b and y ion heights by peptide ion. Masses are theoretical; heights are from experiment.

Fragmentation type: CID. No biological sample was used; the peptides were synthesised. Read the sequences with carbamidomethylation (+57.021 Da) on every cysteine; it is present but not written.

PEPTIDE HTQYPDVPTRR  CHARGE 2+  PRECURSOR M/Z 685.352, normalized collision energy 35
239.114 5 b2+
314.148 1 b5++
314.698 1 y5++
331.220 3 y2+
367.172 3 b3+
420.738 2 y7++
469.722 3 b8++
502.270 5 y8++
529.320 12 y4+
530.236 22 b4+
566.299 6 y9++
598.296 9 b10++
616.823 15 y10++
627.289 5 b5+
628.389 100 y5+
742.315 78 b6+
743.416 27 y6+
840.469 12 y7+
841.384 14 b7+
1003.532 3 y8+
1131.591 3 y9+
1195.585 14 b10+

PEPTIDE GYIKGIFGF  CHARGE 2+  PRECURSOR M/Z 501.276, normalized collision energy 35
166.086 38 y1+
221.092 32 b2+
223.108 50 y2+
334.176 39 b3+
370.176 81 y3+
390.226 2 b7++
391.234 18 y7++
418.737 47 b8++
462.271 23 b4+
472.766 14 y8++
483.260 35 y4+
519.293 1 b5+
540.282 47 y5+
632.377 100 b6+
668.377 77 y6+
779.445 93 b7+
781.461 92 y7+
836.466 58 b8+

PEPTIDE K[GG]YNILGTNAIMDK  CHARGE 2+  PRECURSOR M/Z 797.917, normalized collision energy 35
262.140 6 y2+
393.180 17 y3+
406.208 17 b2+
425.210 3 y8++
506.264 10 y4+
520.251 14 b3+
538.294 5 y10++
545.288 2 b9++
577.301 7 y5+
601.830 2 b10++
633.336 37 b4+
667.350 3 b11++
691.344 13 y6+
724.864 3 b12++
746.420 59 b5+
803.441 1 b6+
849.413 100 y8+
904.489 6 b7+
962.498 88 y9+
1018.532 3 b8+
1075.582 24 y10+
1089.569 7 b9+
1189.625 55 y11+
1202.653 17 b10+
1333.693 8 b11+
1352.688 4 y12+
1448.720 6 b12+

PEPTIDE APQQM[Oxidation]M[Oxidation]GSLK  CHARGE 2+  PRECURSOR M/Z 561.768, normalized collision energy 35
169.097 1 b2+
260.197 3 y2+
297.156 1 b3+
347.229 4 y3+
404.250 9 y4+
425.214 6 b4+
477.723 25 y8++
526.249 100 y9++
551.286 8 y5+
572.250 3 b5+
698.321 17 y6+
719.285 2 b6+
776.307 2 b7+
826.380 19 y7+
863.339 4 b8+
954.438 13 y8+
976.423 10 b9+

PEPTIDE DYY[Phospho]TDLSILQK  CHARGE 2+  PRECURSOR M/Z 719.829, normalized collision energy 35
275.171 9 y2+
279.098 10 b2+
388.255 40 y3+
408.745 1 y7++
459.269 2 y8++
501.340 34 y4+
522.127 36 b3+
580.784 6 y9++
588.372 100 y5+
623.175 16 b4+
662.315 19 y10++
701.456 72 y6+
738.202 14 b5+
816.483 37 y7+
851.286 46 b6+
917.530 85 y8+
938.318 14 b7+
1051.402 13 b8+
1160.560 85 y9+
1164.486 18 b9+
1292.545 17 b10+

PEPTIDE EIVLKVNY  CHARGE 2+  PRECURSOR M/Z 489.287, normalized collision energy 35
182.081 45 y1+
243.134 14 b2+
296.124 41 y2+
342.202 9 b3+
368.224 57 y6++
395.193 25 y3+
398.750 5 b7++
455.286 5 b4+
523.287 100 y4+
636.372 52 y5+
682.450 2 b6+
735.440 45 y6+
796.493 11 b7+
848.524 9 y7+

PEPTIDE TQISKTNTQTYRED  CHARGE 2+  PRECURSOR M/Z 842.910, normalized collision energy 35
343.198 16 b3+
419.188 28 y3+
430.230 12 b4+
437.735 4 b8++
582.252 4 y4+
659.372 14 b6+
671.815 21 y11++
683.299 37 y5+
711.870 30 b12++
728.357 82 y12++
773.415 12 b7+
776.392 93 b13++
811.358 56 y6+
874.463 2 b8+
912.406 28 y7+
1002.521 16 b9+
1026.449 40 y8+
1127.496 100 y9+
1255.591 11 y10+
1266.632 14 b11+
1342.623 42 y11+
1455.707 18 y12+

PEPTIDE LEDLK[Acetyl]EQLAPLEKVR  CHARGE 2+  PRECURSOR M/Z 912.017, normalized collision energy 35
274.187 1 y2+
358.161 5 b3+
402.282 7 y3+
471.245 2 b4+
527.324 1 y9++
531.325 5 y4+
541.790 2 b9++
591.846 1 y10++
641.350 5 b5+
644.409 2 y5+
676.898 8 y11++
711.380 2 b12++
733.440 20 y12++
741.462 100 y6+
770.393 8 b6+
790.954 26 y13++
812.499 62 y7+
824.961 2 b14++
855.475 8 y14++
898.452 8 b7+
925.583 27 y8+
1011.536 11 b8+
1053.641 33 y9+
1082.573 15 b9+
1182.684 42 y10+
1292.710 1 b11+
1352.790 10 y11+
1421.752 2 b12+
1549.847 1 b13+
1580.901 1 y13+
1648.916 6 b14+